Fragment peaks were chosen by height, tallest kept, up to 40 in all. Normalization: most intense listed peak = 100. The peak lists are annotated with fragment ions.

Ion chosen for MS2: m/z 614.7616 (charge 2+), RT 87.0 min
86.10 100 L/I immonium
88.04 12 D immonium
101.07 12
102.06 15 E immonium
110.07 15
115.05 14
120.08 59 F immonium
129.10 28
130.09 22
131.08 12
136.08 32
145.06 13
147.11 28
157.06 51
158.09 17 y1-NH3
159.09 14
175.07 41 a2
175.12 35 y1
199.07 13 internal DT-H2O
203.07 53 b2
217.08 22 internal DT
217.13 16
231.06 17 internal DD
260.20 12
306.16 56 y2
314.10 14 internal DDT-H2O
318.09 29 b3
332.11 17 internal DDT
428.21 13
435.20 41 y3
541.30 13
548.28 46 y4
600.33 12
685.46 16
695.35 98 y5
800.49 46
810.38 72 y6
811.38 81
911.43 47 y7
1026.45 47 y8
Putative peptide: SDDTDFIEMR, 99%
Monoisotopic mass: 1227.5078 Da | Error: +0.7 ppm | Share of listed intensity explained: 65% | Cleavages seen: 8 of 9 | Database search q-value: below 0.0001 | Protein's organism: Mytilus edulis | Order taken from the database: S1-D2

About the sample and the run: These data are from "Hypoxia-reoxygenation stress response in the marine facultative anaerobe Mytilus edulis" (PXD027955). Species of origin: Mytilus edulis. The sample: material: digestive gland mitochondria; extract: phosphoprotein enrichment; treatment: hypoxia-reoxygenation (10 min anoxia, 15 min reoxygenation). The protease used was trypsin. For these measurements the instrument was Q Exactive.